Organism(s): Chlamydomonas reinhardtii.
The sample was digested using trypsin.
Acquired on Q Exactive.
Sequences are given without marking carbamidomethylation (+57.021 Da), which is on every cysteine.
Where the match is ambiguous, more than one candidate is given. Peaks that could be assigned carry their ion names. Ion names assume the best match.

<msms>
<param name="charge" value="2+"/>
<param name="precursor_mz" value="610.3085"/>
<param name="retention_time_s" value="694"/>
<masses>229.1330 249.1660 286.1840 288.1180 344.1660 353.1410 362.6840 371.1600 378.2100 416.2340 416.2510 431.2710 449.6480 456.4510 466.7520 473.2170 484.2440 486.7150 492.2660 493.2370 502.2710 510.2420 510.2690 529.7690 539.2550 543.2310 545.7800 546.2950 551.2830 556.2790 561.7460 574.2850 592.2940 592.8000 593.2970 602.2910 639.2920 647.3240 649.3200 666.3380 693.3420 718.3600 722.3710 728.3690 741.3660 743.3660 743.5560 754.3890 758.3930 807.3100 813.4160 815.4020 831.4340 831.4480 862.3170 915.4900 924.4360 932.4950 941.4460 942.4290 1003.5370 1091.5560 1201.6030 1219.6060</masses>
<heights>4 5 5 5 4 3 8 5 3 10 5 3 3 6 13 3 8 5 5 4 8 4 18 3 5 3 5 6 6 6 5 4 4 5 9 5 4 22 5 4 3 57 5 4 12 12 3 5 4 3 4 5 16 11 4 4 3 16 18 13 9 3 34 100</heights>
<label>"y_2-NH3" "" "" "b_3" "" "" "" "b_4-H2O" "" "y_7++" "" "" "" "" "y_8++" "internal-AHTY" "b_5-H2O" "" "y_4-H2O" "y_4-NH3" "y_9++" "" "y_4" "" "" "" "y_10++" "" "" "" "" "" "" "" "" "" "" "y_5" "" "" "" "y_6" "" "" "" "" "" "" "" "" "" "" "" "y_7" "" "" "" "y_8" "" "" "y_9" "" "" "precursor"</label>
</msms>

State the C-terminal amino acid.
Arginine (R).

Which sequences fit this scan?
ESATIAHTYAR, 99%

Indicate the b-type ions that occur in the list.
b3.